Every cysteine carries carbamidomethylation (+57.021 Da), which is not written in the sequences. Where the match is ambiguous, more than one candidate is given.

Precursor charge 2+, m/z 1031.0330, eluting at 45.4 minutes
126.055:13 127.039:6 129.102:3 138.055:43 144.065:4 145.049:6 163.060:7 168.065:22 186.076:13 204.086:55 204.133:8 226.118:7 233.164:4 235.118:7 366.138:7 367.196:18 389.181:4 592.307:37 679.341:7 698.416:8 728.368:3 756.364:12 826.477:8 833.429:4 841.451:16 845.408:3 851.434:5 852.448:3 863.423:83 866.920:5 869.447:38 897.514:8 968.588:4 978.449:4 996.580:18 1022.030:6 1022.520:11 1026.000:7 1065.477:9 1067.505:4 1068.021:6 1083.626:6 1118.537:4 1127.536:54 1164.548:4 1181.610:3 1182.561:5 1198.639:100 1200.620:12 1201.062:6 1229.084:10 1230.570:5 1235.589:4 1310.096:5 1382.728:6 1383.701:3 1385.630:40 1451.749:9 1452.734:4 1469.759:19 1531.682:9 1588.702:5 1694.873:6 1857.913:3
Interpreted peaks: 204.133 y2 | 367.196 y3 | 592.307 y5 | 679.341 y6 | 863.423 y8 | 978.449 y9 | 1065.477 y10 | 1164.548 y11 | 1235.589 y12 | 698.416 b6 | 826.477 b7 | 897.514 b8 | 996.580 b9 | 1083.626 b10 | 1198.639 b11 | 1382.728 b13 | 1469.759 b14 | 1694.873 b16 | 1857.913 b17 | 129.102 y1-18 | 845.408 y8-18 | 1181.610 b11-17 | 1451.749 b14-18 | 1452.734 b14-17 | 968.588 a9 | 1022.030 precursor-18^2+ | 1022.520 precursor-17^2+ | 226.118 internal PQ | 389.181 internal PQY
ID: RLSELVQAVSDPSSPQYGK
Estimated confidence: 0.99
Also possible: n/a
PTMs: none; Elemental formula: C89H145N25O31; Calculated monoisotopic mass: 2060.0538 Da; Explained intensity: 48%; Bond coverage: 10 of 18; Protein match: Tripeptidyl-peptidase 1 (TPP1, O14773); Protein positions: 60-78; Species: Homo sapiens; Measured neutral mass: 2060.051 Da

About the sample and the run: Taxon: Homo sapiens. Spectra were acquired by HCD fragmentation.